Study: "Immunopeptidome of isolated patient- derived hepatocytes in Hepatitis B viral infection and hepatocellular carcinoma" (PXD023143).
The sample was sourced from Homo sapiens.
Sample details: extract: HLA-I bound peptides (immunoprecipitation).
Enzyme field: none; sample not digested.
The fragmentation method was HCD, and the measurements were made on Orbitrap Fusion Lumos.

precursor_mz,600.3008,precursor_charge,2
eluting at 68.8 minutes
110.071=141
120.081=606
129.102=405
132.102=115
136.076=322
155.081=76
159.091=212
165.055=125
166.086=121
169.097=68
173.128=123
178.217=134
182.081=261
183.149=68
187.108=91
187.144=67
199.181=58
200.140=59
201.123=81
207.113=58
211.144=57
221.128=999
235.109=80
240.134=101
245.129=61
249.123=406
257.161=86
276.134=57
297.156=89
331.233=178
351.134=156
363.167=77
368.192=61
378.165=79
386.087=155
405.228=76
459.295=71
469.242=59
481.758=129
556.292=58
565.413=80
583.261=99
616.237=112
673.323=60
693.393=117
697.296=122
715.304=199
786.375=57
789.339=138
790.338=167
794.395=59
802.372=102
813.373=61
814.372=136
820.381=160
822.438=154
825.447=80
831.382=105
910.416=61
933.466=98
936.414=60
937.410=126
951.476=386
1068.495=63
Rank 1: TFEESFQKAL [99%]
Modified residues: none
Chemical formula: C55H82N12O18
Error: +0.0 ppm
Bond coverage: 6 of 9
Source protein: Carbamoyl-phosphate synthase [ammonia], mitochondrial (CPS1, P31327)
Protein's organism: Homo sapiens
Order taken from the database: T1-F2, S5-F6, K8-A9
Assignments: [(132.10, "y1"), (331.23, "y3"), (459.30, "y4"), (693.39, "y6"), (822.44, "y7"), (951.48, "y8"), (249.12, "b2"), (378.17, "b3"), (1068.50, "b9"), (933.47, "y8-H2O"), (221.13, "a2"), (363.17, "int SFQ"), (120.08, "immonium F")]